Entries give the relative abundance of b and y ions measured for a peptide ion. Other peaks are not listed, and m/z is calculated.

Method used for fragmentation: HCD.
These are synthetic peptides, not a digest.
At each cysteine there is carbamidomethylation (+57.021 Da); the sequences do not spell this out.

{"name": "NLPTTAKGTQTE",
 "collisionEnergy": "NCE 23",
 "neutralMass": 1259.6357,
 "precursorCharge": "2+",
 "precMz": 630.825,
 "mz": [148.060, 228.134, 249.108, 325.187, 377.167, 418.211, 426.235, 468.735, 478.214, 506.775, 517.262, 527.282, 535.236, 557.299, 573.804, 598.320, 663.331, 726.414, 734.368, 783.436, 835.416, 884.484, 936.463, 1012.542, 1033.516, 1113.590],
 "RelativeIntensity": [1, 18, 5, 2, 1, 1, 1, 1, 1, 1, 100, 1, 1, 1, 2, 1, 2, 1, 2, 1, 3, 1, 2, 1, 34, 1],
 "ann": ["y1", "b2", "y2", "b3", "y3", "y8^2", "b4", "y9^2", "y4", "b10^2", "y10^2", "b5", "y5", "b11^2", "y11^2", "b6", "y6", "b7", "y7", "b8", "y8", "b9", "y9", "b10", "y10", "b11"]}

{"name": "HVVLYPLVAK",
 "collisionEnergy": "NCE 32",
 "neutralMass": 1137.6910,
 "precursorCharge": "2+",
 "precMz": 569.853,
 "mz": [147.113, 218.150, 237.135, 306.679, 317.218, 336.203, 355.205, 411.747, 449.287, 461.281, 527.355, 612.350, 690.419, 803.503, 822.487, 902.571, 921.556, 992.593, 1001.639],
 "RelativeIntensity": [33, 50, 100, 3, 19, 22, 30, 5, 21, 3, 70, 73, 25, 17, 42, 75, 12, 3, 19],
 "ann": ["y1", "y2", "b2", "b5^2", "y3", "b3", "b6^2", "b7^2", "b4", "b8^2", "y5", "b5", "y6", "y7", "b7", "y8", "b8", "b9", "y9"]}

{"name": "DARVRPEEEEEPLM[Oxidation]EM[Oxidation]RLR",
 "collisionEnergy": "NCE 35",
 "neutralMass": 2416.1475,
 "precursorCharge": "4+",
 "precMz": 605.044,
 "mz": [175.119, 187.071, 221.624, 222.656, 288.203, 296.173, 299.675, 343.172, 348.201, 359.856, 360.695, 412.722, 442.241, 477.244, 479.892, 539.281, 541.765, 591.340, 598.342, 603.802, 606.286, 607.278, 668.323, 670.807, 710.658, 719.334, 775.876, 797.366, 824.437],
 "RelativeIntensity": [62, 11, 1, 8, 13, 30, 18, 9, 2, 2, 4, 13, 2, 12, 1, 17, 22, 2, 2, 3, 46, 9, 8, 100, 2, 9, 26, 2, 4],
 "ann": ["y1", "b2", "b4^2", "y3^2", "y2", "y4^2", "b5^2", "b3", "b6^2", "y8^3", "y5^2", "b7^2", "b4", "b8^2", "b12^3", "y8^2", "b9^2", "y4", "b5", "y9^2", "b10^2", "y14^3", "y10^2", "b11^2", "b17^3", "b12^2", "b13^2", "y12^2", "b7"]}

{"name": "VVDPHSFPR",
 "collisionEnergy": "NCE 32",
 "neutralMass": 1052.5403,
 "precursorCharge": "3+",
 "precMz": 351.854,
 "mz": [175.119, 199.144, 272.172, 314.171, 322.169, 370.696, 419.240, 428.209, 506.272, 643.331, 740.384],
 "RelativeIntensity": [33, 5, 10, 3, 66, 43, 12, 3, 100, 36, 15],
 "ann": ["y1", "b2", "y2", "b3", "y5^2", "y6^2", "y3", "y7^2", "y4", "y5", "y6"]}

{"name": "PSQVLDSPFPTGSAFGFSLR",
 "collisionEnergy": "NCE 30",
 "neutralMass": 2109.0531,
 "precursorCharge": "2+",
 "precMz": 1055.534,
 "mz": [175.119, 185.092, 288.203, 313.151, 375.235, 412.219, 522.303, 525.303, 570.296, 579.325, 640.330, 643.830, 692.356, 726.393, 727.362, 735.872, 797.430, 824.415, 884.462, 899.462, 941.484, 963.491, 971.483, 1042.532, 1139.584, 1286.653, 1383.706, 1470.738, 1585.765, 1698.849, 1797.917],
 "RelativeIntensity": [10, 8, 5, 94, 12, 90, 4, 31, 3, 15, 43, 2, 5, 12, 25, 2, 8, 4, 6, 2, 14, 1, 11, 6, 77, 12, 100, 57, 40, 25, 6],
 "ann": ["y1", "b2", "y2", "b3", "y3", "b4", "y4", "b5", "y11^2", "y5", "b6", "y12^2", "y13^2", "y6", "b7", "y14^2", "y7", "b8", "y8", "y17^2", "y9", "y18^2", "b9", "y10", "y11", "y12", "y13", "y14", "y15", "y16", "y17"]}

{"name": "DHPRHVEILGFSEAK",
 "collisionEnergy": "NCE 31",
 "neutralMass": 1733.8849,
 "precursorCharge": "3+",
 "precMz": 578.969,
 "mz": [147.113, 218.150, 253.093, 347.193, 376.203, 434.225, 436.212, 492.754, 577.807, 581.293, 638.314, 643.306, 741.907, 751.398, 864.483, 871.417, 984.501, 993.525],
 "RelativeIntensity": [6, 9, 19, 2, 3, 9, 14, 7, 2, 8, 51, 2, 100, 20, 6, 12, 7, 2],
 "ann": ["y1", "y2", "b2", "y3", "y7^2", "y4", "b7^2", "b8^2", "b10^2", "y5", "y6", "b5", "y13^2", "y7", "y8", "b7", "b8", "y9"]}

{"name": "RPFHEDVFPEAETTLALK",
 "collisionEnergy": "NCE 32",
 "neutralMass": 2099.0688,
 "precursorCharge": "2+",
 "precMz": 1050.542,
 "mz": [147.113, 254.161, 260.197, 331.234, 401.230, 444.318, 488.271, 538.288, 545.366, 563.277, 627.799, 646.413, 663.317, 667.331, 727.839, 775.456, 778.362, 782.358, 828.886, 846.493, 850.430, 881.426, 885.428, 920.947, 972.491, 975.536, 977.489, 1028.495, 1072.589, 1125.548, 1219.657, 1254.590, 1318.725, 1325.627, 1433.752, 1454.670, 1555.718, 1656.765, 1769.849, 1840.886, 1846.922, 1953.970],
 "RelativeIntensity": [28, 16, 35, 38, 3, 18, 1, 6, 12, 6, 31, 12, 38, 9, 70, 4, 28, 46, 19, 7, 1, 25, 13, 25, 1, 1, 4, 100, 12, 2, 3, 18, 7, 12, 1, 17, 4, 3, 6, 6, 1, 2],
 "ann": ["y1", "b2", "y2", "y3", "b3", "y4", "y9^2", "b4", "y5", "b9^2", "b10^2", "y6", "b11^2", "b5", "b12^2", "y7", "b13^2", "b6", "b14^2", "y8", "y15^2", "b7", "b15^2", "b16^2", "y17^2", "y9", "b17^2", "b8", "y10", "b9", "y11", "b10", "y12", "b11", "y13", "b12", "b13", "b14", "b15", "b16", "y16", "b17"]}

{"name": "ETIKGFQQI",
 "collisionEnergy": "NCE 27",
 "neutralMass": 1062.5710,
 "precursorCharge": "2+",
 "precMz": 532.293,
 "mz": [132.102, 231.098, 260.160, 344.182, 388.219, 402.716, 466.745, 472.277, 529.298, 676.366, 720.404, 804.425, 833.488, 932.484, 934.536],
 "RelativeIntensity": [71, 33, 54, 6, 7, 17, 14, 5, 7, 38, 40, 100, 46, 45, 5],
 "ann": ["y1", "b2", "y2", "b3", "y3", "b7^2", "b8^2", "b4", "b5", "b6", "y6", "b7", "y7", "b8", "y8"]}

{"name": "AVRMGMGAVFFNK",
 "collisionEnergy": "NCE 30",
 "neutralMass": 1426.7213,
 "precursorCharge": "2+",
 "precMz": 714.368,
 "mz": [147.113, 261.156, 327.214, 387.691, 408.224, 437.225, 510.760, 555.293, 629.315, 646.316, 654.361, 703.338, 774.375, 782.420, 873.443, 1020.512, 1167.580, 1281.623],
 "RelativeIntensity": [39, 72, 10, 13, 42, 15, 13, 37, 4, 3, 5, 8, 44, 10, 100, 99, 55, 29],
 "ann": ["y1", "y2", "b3", "b8^2", "y3", "b9^2", "b10^2", "y4", "y11^2", "b6", "y5", "b7", "b8", "y7", "b9", "b10", "b11", "b12"]}

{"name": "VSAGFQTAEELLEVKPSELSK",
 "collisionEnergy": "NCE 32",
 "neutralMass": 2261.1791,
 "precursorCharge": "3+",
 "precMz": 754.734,
 "mz": [147.113, 187.108, 234.145, 258.145, 315.166, 347.229, 394.729, 462.235, 476.271, 563.304, 621.869, 660.356, 750.911, 786.430, 788.451, 836.954, 887.520, 900.983, 974.517, 1003.028, 1016.562, 1038.547, 1082.063, 1129.646, 1242.730, 1371.773, 1500.816, 1571.853, 1672.900],
 "RelativeIntensity": [17, 43, 25, 5, 14, 16, 5, 7, 5, 5, 7, 100, 19, 46, 45, 60, 34, 33, 16, 33, 44, 19, 14, 41, 19, 14, 10, 10, 8],
 "ann": ["y1", "b2", "y2", "b3", "b4", "y3", "y7^2", "b5", "y4", "y5", "y11^2", "y6", "y13^2", "y14^2", "y7", "y15^2", "y8", "y16^2", "y17^2", "y18^2", "y9", "y19^2", "y20^2", "y10", "y11", "y12", "y13", "y14", "y15"]}

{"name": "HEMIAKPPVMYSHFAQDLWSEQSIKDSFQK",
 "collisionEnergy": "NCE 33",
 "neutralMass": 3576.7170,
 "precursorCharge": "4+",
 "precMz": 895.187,
 "mz": [147.113, 267.109, 275.171, 398.149, 404.213, 422.240, 476.759, 502.273, 509.272, 511.233, 567.794, 582.270, 624.299, 649.325, 661.647, 710.365, 752.394, 761.368, 761.371, 834.905, 865.478, 924.443, 952.510, 955.468, 991.966, 1048.508, 1080.568, 1209.611, 1296.643, 1297.643, 1434.687, 1482.722],
 "RelativeIntensity": [33, 100, 11, 51, 11, 6, 7, 8, 25, 45, 6, 43, 27, 10, 42, 27, 35, 16, 16, 7, 13, 15, 24, 7, 21, 12, 9, 14, 24, 17, 8, 9],
 "ann": ["y1", "b2", "y2", "b3", "b7^2", "y3", "y8^2", "b9^2", "y4", "b4", "b10^2", "b5", "y5", "b11^2", "b17^3", "b6", "y6", "b19^3", "b13^2", "b14^2", "y7", "y23^3", "y8", "y16^2", "b17^2", "b18^2", "y9", "y10", "y11", "b11", "y24^2", "y12"]}

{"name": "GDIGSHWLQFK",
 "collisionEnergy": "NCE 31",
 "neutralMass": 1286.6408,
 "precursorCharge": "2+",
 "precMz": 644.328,
 "mz": [147.113, 173.056, 286.140, 294.181, 343.161, 422.240, 429.735, 430.193, 433.711, 473.251, 497.741, 501.761, 535.324, 558.303, 567.252, 571.275, 615.817, 721.403, 753.331, 858.462, 866.416, 945.494, 994.474, 1002.516, 1115.600, 1141.542],
 "RelativeIntensity": [43, 8, 8, 61, 6, 21, 32, 2, 2, 19, 3, 58, 32, 100, 21, 1, 10, 50, 27, 32, 29, 17, 32, 53, 5, 10],
 "ann": ["y1", "b2", "b3", "y2", "b4", "y3", "y6^2", "b5", "b8^2", "y7^2", "b9^2", "y8^2", "y4", "y9^2", "b6", "b10^2", "y10^2", "y5", "b7", "y6", "b8", "y7", "b9", "y8", "y9", "b10"]}

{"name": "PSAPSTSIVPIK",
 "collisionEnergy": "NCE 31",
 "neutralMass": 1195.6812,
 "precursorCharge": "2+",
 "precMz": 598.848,
 "mz": [147.113, 185.092, 256.129, 260.197, 357.250, 456.318, 471.287, 506.806, 569.402, 741.378, 757.482, 840.446, 844.514, 941.567, 1012.604, 1050.583, 1099.636],
 "RelativeIntensity": [21, 30, 29, 2, 70, 13, 23, 10, 2, 6, 7, 10, 13, 100, 27, 2, 37],
 "ann": ["y1", "b2", "b3", "y2", "y3", "y4", "y9^2", "y10^2", "y5", "b8", "y7", "b9", "y8", "y9", "y10", "b11", "y11"]}

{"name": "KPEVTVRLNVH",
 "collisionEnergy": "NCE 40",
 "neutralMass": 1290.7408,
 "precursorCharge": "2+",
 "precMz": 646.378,
 "mz": [156.077, 226.155, 255.145, 355.198, 369.188, 454.266, 469.283, 482.272, 519.309, 533.804, 582.330, 638.373, 654.382, 737.442, 810.483, 838.489, 937.558, 1037.610, 1066.600, 1136.679, 1163.653],
 "RelativeIntensity": [100, 12, 7, 5, 4, 3, 3, 4, 1, 1, 10, 7, 2, 6, 1, 24, 27, 4, 27, 2, 44],
 "ann": ["y1", "b2", "y2", "b3", "y3", "b4", "y8^2", "y4", "b9^2", "y9^2", "y10^2", "y5", "b6", "y6", "b7", "y7", "y8", "b9", "y9", "b10", "y10"]}